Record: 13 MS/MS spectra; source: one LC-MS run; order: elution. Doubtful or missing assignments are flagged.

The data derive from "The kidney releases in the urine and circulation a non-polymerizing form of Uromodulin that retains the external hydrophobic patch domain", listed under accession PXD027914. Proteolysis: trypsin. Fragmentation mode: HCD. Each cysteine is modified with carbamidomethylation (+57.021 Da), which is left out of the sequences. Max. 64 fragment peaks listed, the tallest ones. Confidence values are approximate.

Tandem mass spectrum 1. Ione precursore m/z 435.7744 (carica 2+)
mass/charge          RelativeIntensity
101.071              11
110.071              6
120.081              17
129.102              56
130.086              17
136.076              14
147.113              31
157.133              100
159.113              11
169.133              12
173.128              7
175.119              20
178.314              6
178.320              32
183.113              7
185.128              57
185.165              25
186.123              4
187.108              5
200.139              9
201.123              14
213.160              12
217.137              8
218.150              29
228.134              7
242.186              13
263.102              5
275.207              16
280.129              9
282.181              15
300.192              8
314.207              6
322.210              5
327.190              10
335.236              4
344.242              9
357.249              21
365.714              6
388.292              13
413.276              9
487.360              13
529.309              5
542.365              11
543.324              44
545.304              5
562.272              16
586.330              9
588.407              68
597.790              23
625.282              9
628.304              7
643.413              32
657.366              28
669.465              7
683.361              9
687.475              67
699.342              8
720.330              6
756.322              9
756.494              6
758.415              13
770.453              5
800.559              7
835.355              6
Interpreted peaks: y1 +K (147.113), y3 +PI (357.249), y5 +GK (542.365), y6 +T (643.413), y6^2 (322.210), y7 +I (756.494), b2 +[Carbamyl]-AI (228.134), y1-H2O (129.102), y1-NH3 (130.086), y2-H2O (242.186), a2 (200.139)
Proposed peptide: [Carbamyl]-AITGKPIK
Estimated confidence: possible, 40%
Could also be: nothing close

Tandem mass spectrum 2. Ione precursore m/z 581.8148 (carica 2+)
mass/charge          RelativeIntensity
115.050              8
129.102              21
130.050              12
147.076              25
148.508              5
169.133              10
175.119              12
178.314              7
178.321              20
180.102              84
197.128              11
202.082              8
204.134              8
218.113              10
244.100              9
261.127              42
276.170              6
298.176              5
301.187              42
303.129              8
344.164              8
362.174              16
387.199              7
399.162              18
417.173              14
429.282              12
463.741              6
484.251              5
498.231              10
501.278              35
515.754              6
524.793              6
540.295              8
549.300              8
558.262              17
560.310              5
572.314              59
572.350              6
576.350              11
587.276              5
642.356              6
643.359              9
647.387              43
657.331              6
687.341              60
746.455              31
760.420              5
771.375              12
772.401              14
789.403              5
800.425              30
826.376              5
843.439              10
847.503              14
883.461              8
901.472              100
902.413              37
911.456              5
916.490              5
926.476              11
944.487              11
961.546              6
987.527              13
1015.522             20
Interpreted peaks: y2 +GK (204.134), y3 +P (301.187), y4 +K (429.282), y5 +F (576.350), y6 +A (647.387), y7 +V (746.455), y8 +T (847.503), y9 +N (961.546), y10^2 +S (524.793), b1 +[Carbamyl]-A (115.050), b2 +S (202.082), b4 +NT (417.173), b6 +VA (587.276), y1-H2O (129.102), b4-H2O (399.162), b5-H2O (498.231), int SNT (303.129)
Proposed peptide: [Carbamyl]-ASNTVAFKPGK
Estimated confidence: probable, 85%
Could also be: nothing close

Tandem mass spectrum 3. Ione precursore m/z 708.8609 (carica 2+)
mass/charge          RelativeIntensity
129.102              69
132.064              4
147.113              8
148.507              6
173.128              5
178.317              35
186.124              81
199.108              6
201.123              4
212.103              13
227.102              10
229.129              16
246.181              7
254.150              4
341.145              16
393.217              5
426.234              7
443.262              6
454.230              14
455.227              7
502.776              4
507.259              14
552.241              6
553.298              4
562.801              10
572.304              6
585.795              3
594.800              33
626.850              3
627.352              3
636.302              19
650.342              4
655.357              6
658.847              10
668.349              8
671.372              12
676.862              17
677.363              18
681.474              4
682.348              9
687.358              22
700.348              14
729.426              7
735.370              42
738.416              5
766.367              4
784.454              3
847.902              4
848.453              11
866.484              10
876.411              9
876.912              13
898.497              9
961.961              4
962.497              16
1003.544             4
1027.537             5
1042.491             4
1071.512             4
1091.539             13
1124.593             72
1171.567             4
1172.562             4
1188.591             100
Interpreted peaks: y1 +K (147.113), y2 +V (246.181), y3 +M[Oxidation] (393.217), y4 +N (507.259), y5 +E (636.302), y6 +V (735.370), y7 +I (848.453), y8 +N (962.497), y9 +E (1091.539), y10 +P (1188.591), y10^2 (594.800), y11^2 +K (658.847), b2 +[Carbamyl]-GK (229.129), b4 +PE (455.227), b6 +NI (682.348), y1-H2O (129.102), y4-CH4SO (443.262), y5-CH4SO (572.304), y6-CH4SO (671.372), y7-CH4SO (784.454), y8-CH4SO (898.497), y9-CH4SO (1027.537), y10-CH4SO (1124.593), y10-NH3 (1171.567), y10-CH4SO^2 (562.801), y10-H2O^2 (585.795), y11-CH4SO^2 (626.850), b2-NH3 (212.103), b5-NH3 (552.241), parent-CH4SO^2 (676.862), parent-NH3^2 (700.348), int PEN (341.145), int PENI (454.230), int PENIV (553.298), y11-CH4SO^2 iso1 (627.352), parent-CH4SO^2 iso1 (677.363), y10-NH3 iso1 (1172.562)
Proposed peptide: [Carbamyl]-GKPENIVENM[Oxidation]VK
Estimated confidence: probable, 85%
Could also be: nothing close

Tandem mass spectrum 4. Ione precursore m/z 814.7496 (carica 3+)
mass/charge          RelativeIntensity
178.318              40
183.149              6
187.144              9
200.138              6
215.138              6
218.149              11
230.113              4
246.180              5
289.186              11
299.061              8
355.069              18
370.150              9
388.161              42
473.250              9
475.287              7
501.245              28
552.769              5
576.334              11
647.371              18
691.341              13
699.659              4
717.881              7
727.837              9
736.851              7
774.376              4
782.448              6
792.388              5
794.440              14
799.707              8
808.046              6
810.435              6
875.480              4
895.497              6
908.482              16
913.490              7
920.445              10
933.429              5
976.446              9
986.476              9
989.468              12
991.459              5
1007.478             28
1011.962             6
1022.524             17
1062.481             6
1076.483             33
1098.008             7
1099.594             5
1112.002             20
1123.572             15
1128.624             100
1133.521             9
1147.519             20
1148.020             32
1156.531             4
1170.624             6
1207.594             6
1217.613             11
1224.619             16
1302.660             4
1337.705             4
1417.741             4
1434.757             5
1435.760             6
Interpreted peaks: y2 +VK (246.180), y4 +TQ (475.287), y5 +T (576.334), y6 +A (647.371), y7 +F (794.440), y8 +N (908.482), y9 +N (1022.524), y10 +T (1123.572), y11 +T (1224.619), y12 +L (1337.705), y13 +P (1434.757), y13^2 (717.881), b6 (691.341), b7 +T (792.388), b8 +Q (920.445), b9 +S (1007.478), b10^2 +P (552.769), b11 +L (1217.613), y11-NH3 (1207.594), y13-NH3 (1417.741), b7-H2O (774.376), b9-H2O (989.468), y13 iso1 (1435.760)
Proposed peptide: KNVEGYTQSPLTTNNFATTQVK at M+1
Estimated confidence: confident, 99%
Could also be: nothing close

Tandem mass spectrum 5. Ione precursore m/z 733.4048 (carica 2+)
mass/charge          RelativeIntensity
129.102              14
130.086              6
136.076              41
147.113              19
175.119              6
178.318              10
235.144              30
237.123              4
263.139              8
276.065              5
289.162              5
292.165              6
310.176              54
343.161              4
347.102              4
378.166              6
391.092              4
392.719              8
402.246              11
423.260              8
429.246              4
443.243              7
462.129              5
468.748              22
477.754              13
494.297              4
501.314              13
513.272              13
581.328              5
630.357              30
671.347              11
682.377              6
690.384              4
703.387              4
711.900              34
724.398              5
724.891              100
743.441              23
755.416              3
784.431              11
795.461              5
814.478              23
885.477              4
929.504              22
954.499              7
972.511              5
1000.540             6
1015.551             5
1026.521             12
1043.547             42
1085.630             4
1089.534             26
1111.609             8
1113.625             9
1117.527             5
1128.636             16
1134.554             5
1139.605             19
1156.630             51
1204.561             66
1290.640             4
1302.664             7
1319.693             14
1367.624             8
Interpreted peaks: none made
Proposed peptide: unidentified

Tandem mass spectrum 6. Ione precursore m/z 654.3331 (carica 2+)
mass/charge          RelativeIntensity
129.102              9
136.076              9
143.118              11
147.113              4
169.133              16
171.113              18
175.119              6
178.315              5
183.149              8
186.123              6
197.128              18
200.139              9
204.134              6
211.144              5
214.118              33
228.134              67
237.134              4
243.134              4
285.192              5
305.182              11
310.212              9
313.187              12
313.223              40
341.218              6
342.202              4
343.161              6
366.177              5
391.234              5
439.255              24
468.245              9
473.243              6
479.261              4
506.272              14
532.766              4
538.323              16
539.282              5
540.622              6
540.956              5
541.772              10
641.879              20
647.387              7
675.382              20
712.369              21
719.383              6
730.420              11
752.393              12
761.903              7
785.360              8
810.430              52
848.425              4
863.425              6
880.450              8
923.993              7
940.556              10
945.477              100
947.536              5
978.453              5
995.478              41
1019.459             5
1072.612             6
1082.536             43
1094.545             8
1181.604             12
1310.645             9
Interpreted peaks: y1 +K (147.113), y2 +G (204.134), y3 +T (305.182), y4 +Y (468.245), y5 +A (539.282), y7 +VN (752.393), y8 +Q (880.450), y9 +D (995.478), y10 +V (1094.545), b2 +[Carbamyl]-GL (214.118), b3 +V (313.187), y1-H2O (129.102), y8-NH3 (863.425), y9-NH3 (978.453), a2 (186.123), a3 (285.192), int VDQ (343.161), imm(Y) (136.076)
Proposed peptide: [Carbamyl]-GLVDQVNAYTGK
Estimated confidence: likely, 80%
Could also be: nothing close

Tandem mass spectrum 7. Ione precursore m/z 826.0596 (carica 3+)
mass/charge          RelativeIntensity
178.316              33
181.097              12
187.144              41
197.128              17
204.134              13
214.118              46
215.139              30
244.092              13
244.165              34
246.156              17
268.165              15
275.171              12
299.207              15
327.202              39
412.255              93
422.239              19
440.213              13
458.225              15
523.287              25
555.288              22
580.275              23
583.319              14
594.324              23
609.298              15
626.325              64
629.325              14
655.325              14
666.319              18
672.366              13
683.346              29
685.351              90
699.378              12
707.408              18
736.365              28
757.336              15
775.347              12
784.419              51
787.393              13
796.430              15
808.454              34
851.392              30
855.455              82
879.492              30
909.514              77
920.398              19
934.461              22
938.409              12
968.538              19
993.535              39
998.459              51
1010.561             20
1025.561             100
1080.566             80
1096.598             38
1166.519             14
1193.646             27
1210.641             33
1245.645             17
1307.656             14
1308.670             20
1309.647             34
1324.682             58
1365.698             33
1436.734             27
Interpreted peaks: y5 (580.275), y7 +GV (736.365), y8 +D (851.392), y9 +F (998.459), y12 +PTI (1309.647), y12^2 (655.325), b2 +TL (215.139), b8 (775.347), b9 +Y (938.409), b11 +VE (1166.519), y7-CH4SO (672.366), y8-CH4SO (787.393), y9-CH4SO (934.461), y12-CH4SO (1245.645), b2-H2O (197.128), b8-H2O (757.336), b9-H2O (920.398), a2 (187.144)
Proposed peptide: TLEESGGTYVEPTIFDGVTNAM[Oxidation]K at M+1
Estimated confidence: probable, 90%
Could also be: nothing close

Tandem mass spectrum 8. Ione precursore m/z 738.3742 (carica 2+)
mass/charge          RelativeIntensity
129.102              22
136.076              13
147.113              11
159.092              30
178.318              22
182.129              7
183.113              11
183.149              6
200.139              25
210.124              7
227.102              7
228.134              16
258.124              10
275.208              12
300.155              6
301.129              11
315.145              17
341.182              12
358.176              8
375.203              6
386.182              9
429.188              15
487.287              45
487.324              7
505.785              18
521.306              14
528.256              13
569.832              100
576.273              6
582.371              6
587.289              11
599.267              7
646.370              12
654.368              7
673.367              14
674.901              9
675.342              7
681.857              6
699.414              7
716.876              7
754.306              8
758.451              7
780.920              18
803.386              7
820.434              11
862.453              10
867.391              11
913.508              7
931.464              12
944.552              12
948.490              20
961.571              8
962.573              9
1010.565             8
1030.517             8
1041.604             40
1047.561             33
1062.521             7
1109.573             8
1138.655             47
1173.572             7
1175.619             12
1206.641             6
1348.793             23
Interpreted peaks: y1 +K (147.113), y2 +K (275.208), y4 +PD (487.287), y5 +W (673.367), y6 +F (820.434), y7 +Q (948.490), y8 +V (1047.561), y9 +Q (1175.619), b2 +[Carbamyl]-AW (301.129), b3 +Q (429.188), b4 +V (528.256), b6 +QF (803.386), y1-H2O (129.102), y7-NH3 (931.464), int PDK (341.182), int VQF (375.203), imm(W) (159.092)
Proposed peptide: [Carbamyl]-AWQVQFWPDKK
Estimated confidence: probable, 85%
Could also be: nothing close

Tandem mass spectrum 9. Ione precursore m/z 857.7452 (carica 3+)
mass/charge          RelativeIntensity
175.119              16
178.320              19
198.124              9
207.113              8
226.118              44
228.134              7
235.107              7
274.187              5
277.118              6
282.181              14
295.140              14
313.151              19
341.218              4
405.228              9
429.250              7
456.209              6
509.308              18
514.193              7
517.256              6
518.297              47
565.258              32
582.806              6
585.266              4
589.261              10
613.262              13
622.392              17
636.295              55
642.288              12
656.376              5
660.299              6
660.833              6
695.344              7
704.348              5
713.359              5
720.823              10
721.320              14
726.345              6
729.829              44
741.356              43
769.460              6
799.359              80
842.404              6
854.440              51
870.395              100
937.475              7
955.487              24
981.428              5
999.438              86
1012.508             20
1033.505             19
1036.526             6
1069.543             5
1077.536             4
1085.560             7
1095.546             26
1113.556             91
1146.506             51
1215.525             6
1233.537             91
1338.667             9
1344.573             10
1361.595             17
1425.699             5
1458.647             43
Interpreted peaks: y1 +R (175.119), y2 +V (274.187), y3 +M (405.228), y4 +C (565.258), y5 +A (636.295), y6 +Y (799.359), y7 +A (870.395), y8 +E (999.438), y9 +F (1146.506), y10 +S (1233.537), y11 +Q (1361.595), y12 +P (1458.647), y12^2 (729.829), b4 (456.209), b5 +W (642.288), b6 +V (741.356), b7 +I (854.440), b8 +T (955.487), b9 +G (1012.508), b10 +T (1113.556), b12 +PQ (1338.667), b13 +S (1425.699), b13^2 (713.359), y8-H2O (981.428), y10-H2O (1215.525), y11-NH3 (1344.573), y12-H2O^2 (720.823), y12-NH3^2 (721.320), b8-H2O (937.475), b10-H2O (1095.546), b12-H2O^2 (660.833), b13-H2O^2 (704.348), b15-H2O^2 (842.404), a10 (1085.560), int PQ-CO (198.124), int SF-CO (207.113), int PQ (226.118), int SF (235.107), int FE (277.118), int PQS-H2O (295.140), int PQS (313.151), int PDDW (514.193), int PQSFE (589.261), int PDDWV (613.262), int PQSFEA (660.299), int PDDWVI (726.345)
Proposed peptide: KPDDWVITGTPQSFEAYACMVR
Estimated confidence: probable, 90%
Could also be: nothing close

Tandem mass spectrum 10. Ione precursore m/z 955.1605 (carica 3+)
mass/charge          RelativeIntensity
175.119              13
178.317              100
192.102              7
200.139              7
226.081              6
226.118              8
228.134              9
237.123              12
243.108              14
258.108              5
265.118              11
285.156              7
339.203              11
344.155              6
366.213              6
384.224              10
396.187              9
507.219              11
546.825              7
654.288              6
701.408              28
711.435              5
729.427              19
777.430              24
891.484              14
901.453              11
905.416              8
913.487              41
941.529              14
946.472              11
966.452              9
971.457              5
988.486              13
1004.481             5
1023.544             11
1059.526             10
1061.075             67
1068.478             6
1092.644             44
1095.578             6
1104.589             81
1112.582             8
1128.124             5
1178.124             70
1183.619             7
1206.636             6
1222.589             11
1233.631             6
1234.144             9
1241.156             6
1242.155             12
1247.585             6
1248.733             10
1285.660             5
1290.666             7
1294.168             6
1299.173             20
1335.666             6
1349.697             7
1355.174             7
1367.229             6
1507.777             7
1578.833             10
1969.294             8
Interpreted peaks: y1 +R (175.119), y6 (701.408), y8 +PD (913.487), y10 +AQ (1112.582), y11 +A (1183.619), y14^2 +RIT (777.430), y16^2 +LD (891.484), y19^2 +PIE (1061.075), y20^2 +S (1104.589), y21^2 +F (1178.124), y22^2 +Q (1242.155), y23^2 +N (1299.173), y24^2 +T (1349.697), b2 +YT (265.118), b4 +NQ (507.219), b5 +F (654.288), y9-H2O (1023.544), y22-NH3^2 (1233.631), y23-NH3^2 (1290.666), b24-NH3^2 (1335.666), a2 (237.123), int QP (226.118), int NQ (243.108), int TNQ (344.155)
Proposed peptide: YTNQFSPIELDRITAAQPDGALWVR at M+2
Estimated confidence: confident, 99%
Could also be: nothing close

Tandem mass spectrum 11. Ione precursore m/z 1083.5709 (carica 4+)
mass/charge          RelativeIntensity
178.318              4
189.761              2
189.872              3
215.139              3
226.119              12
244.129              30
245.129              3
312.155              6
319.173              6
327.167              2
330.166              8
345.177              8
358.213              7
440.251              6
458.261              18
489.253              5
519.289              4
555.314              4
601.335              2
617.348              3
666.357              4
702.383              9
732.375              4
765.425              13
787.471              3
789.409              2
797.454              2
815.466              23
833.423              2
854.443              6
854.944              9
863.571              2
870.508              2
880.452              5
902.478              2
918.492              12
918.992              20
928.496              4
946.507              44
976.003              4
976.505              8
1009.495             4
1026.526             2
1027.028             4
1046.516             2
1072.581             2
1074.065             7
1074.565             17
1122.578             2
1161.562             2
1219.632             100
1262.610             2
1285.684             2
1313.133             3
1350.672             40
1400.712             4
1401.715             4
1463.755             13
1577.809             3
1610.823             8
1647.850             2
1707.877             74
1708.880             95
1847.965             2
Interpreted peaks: none made
Proposed peptide: unidentified

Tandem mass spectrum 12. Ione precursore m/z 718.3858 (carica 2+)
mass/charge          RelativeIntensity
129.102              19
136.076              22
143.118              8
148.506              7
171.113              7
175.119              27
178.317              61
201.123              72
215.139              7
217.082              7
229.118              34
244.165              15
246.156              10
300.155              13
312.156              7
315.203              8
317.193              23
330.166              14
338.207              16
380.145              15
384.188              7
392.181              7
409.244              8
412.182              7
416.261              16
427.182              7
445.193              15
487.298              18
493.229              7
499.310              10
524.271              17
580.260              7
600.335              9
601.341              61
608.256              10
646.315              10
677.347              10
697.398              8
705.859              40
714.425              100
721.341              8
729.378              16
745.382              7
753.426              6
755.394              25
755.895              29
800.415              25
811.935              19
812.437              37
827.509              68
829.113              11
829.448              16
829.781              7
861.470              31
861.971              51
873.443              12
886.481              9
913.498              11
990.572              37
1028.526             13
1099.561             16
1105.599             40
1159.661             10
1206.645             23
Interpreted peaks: y1 +R (175.119), y2 +A (246.156), y3 +A (317.193), y4 +V (416.261), y5 +A (487.298), y6 +N (601.341), y7 +L (714.425), y8 +L (827.509), y9 +Y (990.572), y10 +D (1105.599), y11 +T (1206.645), b2 +DL (229.118), b3 +T (330.166), b4 +D (445.193), b5 +Y (608.256), b6 +L (721.341), y7-NH3 (697.398), b3-H2O (312.156), b4-H2O (427.182), a2 (201.123), a5 (580.260), int AV-CO (143.118), int AV (171.113), int LT (215.139), int TD (217.082), int TDY (380.145), int DYL (392.181), int LTDY (493.229), imm(Y) (136.076)
Proposed peptide: DLTDYLLNAVAAR at M+1
Estimated confidence: possible, 50%
Could also be: DLTDYILNAVAAR at M+1 (possible, 50%)

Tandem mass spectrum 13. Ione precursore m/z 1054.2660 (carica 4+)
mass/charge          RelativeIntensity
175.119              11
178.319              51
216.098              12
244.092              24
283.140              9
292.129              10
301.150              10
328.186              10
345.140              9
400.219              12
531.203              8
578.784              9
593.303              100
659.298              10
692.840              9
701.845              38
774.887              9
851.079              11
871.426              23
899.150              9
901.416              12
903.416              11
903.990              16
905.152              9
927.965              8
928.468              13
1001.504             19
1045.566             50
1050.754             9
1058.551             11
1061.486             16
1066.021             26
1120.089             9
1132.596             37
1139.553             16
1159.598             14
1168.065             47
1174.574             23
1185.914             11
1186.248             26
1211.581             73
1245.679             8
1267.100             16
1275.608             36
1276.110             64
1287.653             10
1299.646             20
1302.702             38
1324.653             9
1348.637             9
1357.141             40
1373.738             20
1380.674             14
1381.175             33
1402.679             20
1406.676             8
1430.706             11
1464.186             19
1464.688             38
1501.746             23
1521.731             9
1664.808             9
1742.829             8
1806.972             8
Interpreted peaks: y1 +R (175.119), y5 (593.303), y16^2 (871.426), y17^2 +I (927.965), y18^2 +F (1001.504), y19^2 +E (1066.021), y20^2 +F (1139.553), y21^2 +G (1168.065), y22^2 +S (1211.581), y23^2 +Q (1275.608), y24^2 +Y (1357.141), y25^2 +V (1406.676), y26^2 +D (1464.186), y32^3 (1185.914), b2 +NE (244.092), b3 +T (345.140), b5 +AD (531.203), b6 +K (659.298), b8 +PF (903.416), b10 +GT (1061.486), b11 +L (1174.574), b12 +I (1287.653), b13 +D (1402.679), b13^2 (701.845), b14 +V (1501.746), b15 +Y (1664.808), y23-NH3^2 (1267.100), y24-NH3^2 (1348.637), b11-H2O^2 (578.784), b13-H2O^2 (692.840), a2 (216.098), int YQ (292.129), int IDV (328.186), y17^2 iso1 (928.468), y32^3 iso1 (1186.248), y23^2 iso1 (1276.110), y26^2 iso1 (1464.688)
Proposed peptide: NETADKPFGTLIDVYQSGFEFIGHSMRPAPLSDPSSFR
Estimated confidence: probable, 90%
Could also be: nothing close